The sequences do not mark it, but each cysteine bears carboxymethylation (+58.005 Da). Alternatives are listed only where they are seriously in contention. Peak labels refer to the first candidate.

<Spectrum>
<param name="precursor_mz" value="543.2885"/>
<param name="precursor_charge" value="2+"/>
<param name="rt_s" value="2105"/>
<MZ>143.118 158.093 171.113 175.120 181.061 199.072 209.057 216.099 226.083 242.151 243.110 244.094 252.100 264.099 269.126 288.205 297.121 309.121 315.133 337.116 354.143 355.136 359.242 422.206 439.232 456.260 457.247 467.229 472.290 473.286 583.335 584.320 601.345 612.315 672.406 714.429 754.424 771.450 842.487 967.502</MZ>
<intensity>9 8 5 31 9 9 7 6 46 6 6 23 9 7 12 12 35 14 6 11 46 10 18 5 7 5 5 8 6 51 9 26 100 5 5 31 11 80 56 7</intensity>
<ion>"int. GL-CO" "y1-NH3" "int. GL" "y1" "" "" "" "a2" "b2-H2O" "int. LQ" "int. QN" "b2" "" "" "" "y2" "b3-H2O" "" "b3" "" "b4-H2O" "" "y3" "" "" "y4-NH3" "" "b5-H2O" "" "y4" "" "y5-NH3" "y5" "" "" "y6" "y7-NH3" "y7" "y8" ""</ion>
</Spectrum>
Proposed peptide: ENAGLQNALR
Confidence: high
Calculated monoisotopic mass: 1084.5625 Da | Explained intensity: 82% | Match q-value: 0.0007 | Organism: Mytilus edulis | Precursor neutral mass: 1084.562 Da

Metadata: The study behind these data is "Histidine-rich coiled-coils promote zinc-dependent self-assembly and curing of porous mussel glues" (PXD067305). Taxonomy: Mytilus edulis. The study examines a histidine-rich mussel foot protein (mefp-12) and its role in zinc-dependent assembly and curing of mussel adhesive plaques. Gel bands of mussel glue proteins were analysed by proteomics to identify proteins. Gel bands reduced with DTT, alkylated with iodoacetic acid, trypsin digested; nano-LC on Acclaim PepMap C18, 3 h 2-35% acetonitrile gradient; Orbitrap Fusion, MS1 120,000 resolution, HCD MS2 at top speed. The protease used was trypsin. Spectra from Orbitrap Fusion.